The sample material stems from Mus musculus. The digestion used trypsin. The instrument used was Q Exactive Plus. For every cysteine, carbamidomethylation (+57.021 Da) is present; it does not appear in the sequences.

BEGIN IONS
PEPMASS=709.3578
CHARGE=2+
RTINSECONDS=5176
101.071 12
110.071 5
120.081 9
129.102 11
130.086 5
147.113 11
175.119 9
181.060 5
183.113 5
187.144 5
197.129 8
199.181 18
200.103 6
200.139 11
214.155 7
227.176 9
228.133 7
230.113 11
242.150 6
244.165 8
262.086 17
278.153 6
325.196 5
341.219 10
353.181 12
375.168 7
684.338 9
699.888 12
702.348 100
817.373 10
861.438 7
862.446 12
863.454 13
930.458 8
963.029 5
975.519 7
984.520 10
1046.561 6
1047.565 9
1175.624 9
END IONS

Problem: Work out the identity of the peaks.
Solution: 129.102 y1-H2O, 130.086 y1-NH3, 147.113 y1, 199.181 a2, 200.139 int. LN-CO, 227.176 b2, 228.133 int. LN, 262.086 int. NM[Oxidation], 278.153 y2, 341.219 b3, 375.168 int. LNM[Oxidation], 684.338 y6-H2O, 702.348 y6, 817.373 y7, 930.458 y8

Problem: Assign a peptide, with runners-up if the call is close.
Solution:
* ILNM[Oxidation]LDPPTEMK (confidence 0.99)

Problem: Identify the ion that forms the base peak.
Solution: Ion: y6. m/z: 702.348. Corresponds to the last 6 residues (PPTEMK), charge 1+.